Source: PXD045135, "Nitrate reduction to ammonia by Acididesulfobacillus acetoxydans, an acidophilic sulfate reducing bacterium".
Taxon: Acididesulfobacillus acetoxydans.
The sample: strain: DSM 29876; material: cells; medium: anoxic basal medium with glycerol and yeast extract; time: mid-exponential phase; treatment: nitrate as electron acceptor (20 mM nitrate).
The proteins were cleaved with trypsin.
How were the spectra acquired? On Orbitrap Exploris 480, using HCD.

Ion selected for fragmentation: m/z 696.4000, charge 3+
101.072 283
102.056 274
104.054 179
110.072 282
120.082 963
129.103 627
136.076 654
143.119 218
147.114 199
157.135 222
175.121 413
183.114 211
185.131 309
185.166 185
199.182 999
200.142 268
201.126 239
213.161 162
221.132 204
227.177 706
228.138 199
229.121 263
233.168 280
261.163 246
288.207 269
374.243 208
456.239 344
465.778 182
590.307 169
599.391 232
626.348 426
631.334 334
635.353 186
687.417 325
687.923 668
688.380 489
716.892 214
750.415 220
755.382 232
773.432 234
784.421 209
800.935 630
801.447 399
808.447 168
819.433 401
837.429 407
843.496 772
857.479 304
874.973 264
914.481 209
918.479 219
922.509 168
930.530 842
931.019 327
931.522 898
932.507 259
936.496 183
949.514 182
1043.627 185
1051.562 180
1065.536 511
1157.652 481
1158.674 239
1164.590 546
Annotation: 101.072 imm(Q) | 102.056 imm(E) | 120.082 imm(F) | 129.103 y1-18 | 147.114 y1 | 199.182 a2 | 227.177 b2 | 228.138 internal GGI | 374.243 b3 | 465.778 y8(2+) | 750.415 y14(2+) | 800.935 y15(2+) | 843.496 y7 | 857.479 y16(2+) | 922.509 y17-17(2+) | 930.530 b9 | 931.019 y17(2+) | 1043.627 y9 | 1157.652 b11
Proposed peptide: LLFLTDGGINISPTLEQKK
How sure: 99%
Runners-up: -
Modified residues: none
Molecular formula: C95H159N23O29
Monoisotopic mass: 2086.1674 Da
Precursor mass error: +5.2 ppm
Intensity explained: 38%
Bonds covered: 9 of 18
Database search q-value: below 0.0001
Protein: Phosphate acetyltransferase (DEACI_0827, A0A8S0WQP3)
Order not fixed by the main ion series: D6-I9, P13-K18